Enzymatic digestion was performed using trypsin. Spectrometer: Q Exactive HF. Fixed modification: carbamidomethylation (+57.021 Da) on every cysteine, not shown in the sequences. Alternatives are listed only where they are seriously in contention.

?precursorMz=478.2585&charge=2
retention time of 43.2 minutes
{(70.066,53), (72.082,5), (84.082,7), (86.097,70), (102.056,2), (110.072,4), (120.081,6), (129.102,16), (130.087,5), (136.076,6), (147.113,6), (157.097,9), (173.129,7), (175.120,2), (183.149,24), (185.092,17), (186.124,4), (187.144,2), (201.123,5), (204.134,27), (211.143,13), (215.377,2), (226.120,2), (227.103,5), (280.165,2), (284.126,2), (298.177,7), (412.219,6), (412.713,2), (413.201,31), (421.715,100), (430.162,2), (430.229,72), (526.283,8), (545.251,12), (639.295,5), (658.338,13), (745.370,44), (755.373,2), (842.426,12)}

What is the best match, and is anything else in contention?
LPSLDPEGK
How sure: almost certain, 99%

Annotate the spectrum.
imm P (70.07) | imm K-NH3 (84.08) | imm L/I (86.10) | imm E (102.06) | y1-H2O (129.10) | y1-NH3 (130.09) | y1 (147.11) | int(PS-CO) (157.10) | int(SL-CO) (173.13) | a2 (183.15) | int(PS) (185.09) | y2-H2O (186.12) | int(SL) (201.12) | y2 (204.13) | b2 (211.14) | int(PE) (227.10) | b3-H2O (280.17) | b3 (298.18) | y4-H2O (412.22) | y8-H2O(2+) (412.71) | y4-NH3 (413.20) | y8(2+) (421.72) | y4 (430.23) | b5 (526.28) | y5 (545.25) | int(PSLDPE) (639.30) | y6 (658.34) | y7 (745.37) | y8 (842.43)

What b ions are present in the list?
b2, b3 and b5.